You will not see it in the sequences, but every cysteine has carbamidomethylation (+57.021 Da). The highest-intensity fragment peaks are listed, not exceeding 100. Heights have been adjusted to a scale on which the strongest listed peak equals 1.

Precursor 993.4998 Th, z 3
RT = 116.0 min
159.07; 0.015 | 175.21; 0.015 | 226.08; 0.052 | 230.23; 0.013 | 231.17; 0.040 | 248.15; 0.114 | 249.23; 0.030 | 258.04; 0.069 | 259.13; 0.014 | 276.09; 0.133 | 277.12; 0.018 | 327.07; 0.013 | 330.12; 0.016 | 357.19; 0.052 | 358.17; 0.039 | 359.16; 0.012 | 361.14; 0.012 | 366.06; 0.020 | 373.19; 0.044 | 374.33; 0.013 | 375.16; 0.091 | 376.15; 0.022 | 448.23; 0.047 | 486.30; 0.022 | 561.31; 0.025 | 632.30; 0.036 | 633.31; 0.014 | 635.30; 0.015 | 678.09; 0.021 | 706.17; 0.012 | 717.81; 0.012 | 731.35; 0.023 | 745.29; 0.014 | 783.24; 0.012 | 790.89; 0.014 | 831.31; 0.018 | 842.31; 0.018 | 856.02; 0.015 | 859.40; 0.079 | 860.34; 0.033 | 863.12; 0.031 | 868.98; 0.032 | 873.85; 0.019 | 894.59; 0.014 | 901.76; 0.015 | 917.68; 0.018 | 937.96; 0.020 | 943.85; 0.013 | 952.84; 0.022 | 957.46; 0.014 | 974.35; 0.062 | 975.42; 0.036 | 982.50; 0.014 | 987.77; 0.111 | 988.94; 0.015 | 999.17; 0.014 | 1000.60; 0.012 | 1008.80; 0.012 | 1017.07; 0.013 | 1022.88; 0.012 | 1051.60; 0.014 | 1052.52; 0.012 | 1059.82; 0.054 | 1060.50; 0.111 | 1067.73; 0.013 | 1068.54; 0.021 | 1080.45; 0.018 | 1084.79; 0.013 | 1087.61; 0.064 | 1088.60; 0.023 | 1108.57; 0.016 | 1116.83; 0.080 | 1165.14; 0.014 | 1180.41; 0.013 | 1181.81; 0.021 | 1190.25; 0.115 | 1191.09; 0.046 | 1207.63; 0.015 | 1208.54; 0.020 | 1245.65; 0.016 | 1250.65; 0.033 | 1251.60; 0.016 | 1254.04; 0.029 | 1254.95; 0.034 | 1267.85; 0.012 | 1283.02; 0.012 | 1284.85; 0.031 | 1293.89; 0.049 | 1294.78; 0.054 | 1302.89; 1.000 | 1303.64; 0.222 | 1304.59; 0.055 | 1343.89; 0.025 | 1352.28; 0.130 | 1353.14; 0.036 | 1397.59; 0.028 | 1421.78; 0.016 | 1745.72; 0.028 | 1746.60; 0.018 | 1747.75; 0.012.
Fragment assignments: 448.23 = y3 +SWR, 561.31 = y4 +L, 632.30 = y5 +A, 731.35 = y6 +V, 859.40 = y7 +Q, 974.35 = y8 +D, 1087.61 = y9 +L, 1250.65 = y10 +Y, 1397.59 = y11 +F, 1190.25 = y19++, 1254.04 = y20++ +Q, 1302.89 = y21++ +P, 1352.28 = y22++ +V, 276.09 = b2 +QF, 375.16 = b3 +V, 258.04 = b2-H2O, 357.19 = b3-H2O, 248.15 = a2, 1060.50 = b17++ or y17++, 987.77 = precursor-H2O+++, 376.15 = b3 M+1, 633.31 = y5 M+1, 975.42 = y8 M+1, 1088.60 = y9 M+1, 1251.60 = y10 M+1
Candidate sequences:
  QFVPQFISQLQNEFYLDQVALSWR with a sodium ion in place of a proton (+21.982 Da); the site is not settled (confidence 90%)
Protein: Collagen alpha-2(VI) chain (COL6A2, P12110)
Residues: 72-95
Precursor neutral mass: 2977.478 Da

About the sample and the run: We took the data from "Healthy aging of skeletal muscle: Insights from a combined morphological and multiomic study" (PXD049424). The sample material stems from Homo sapiens. Sample details: material: skeletal muscle biopsy; clinical group: healthy (no neuromuscular disorder); extract: whole tissue protein lysate, tryptic digest. Protease for the digest: trypsin. Instrument: Orbitrap Fusion Lumos; fragmentation: HCD. Fragment tolerance: 0.5 m/z.